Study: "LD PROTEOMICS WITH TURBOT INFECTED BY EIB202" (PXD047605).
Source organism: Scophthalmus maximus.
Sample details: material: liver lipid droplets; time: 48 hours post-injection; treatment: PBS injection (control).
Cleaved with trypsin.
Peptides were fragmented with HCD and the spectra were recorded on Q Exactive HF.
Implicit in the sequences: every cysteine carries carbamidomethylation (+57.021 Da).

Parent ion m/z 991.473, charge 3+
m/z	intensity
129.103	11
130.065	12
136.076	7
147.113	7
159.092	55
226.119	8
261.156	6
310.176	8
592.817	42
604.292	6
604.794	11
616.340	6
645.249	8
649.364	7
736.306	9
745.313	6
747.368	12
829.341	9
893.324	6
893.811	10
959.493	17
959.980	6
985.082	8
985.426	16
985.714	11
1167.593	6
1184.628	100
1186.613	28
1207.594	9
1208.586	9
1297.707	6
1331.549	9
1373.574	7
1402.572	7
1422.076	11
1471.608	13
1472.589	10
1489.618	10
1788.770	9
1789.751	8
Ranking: {"VEM(+15.99)GTSSHN(+0.98)DVDLSWIPQETLNQINK": "75%", "other": "25%"}
Precursor neutral mass: 2971.397 Da
Fragment ions: 1184.628 -> y10, 159.092 -> immonium W, 592.817 -> y10(2+), 1471.608 -> b14-H2O, 129.103 -> y1-H2O, 1489.618 -> b14, 1472.589 -> b14-NH3, 736.306 -> b14-H2O(2+), 1788.770 -> b16, 829.341 -> b15-H2O(2+), 645.249 -> b12(2+), 226.119 -> int(PQ), 649.364 -> y11(2+), 1402.572 -> b13, 147.113 -> y1, 745.313 -> b14(2+), 261.156 -> y2, 1297.707 -> y11, 616.340 -> y5, 1167.593 -> y10-NH3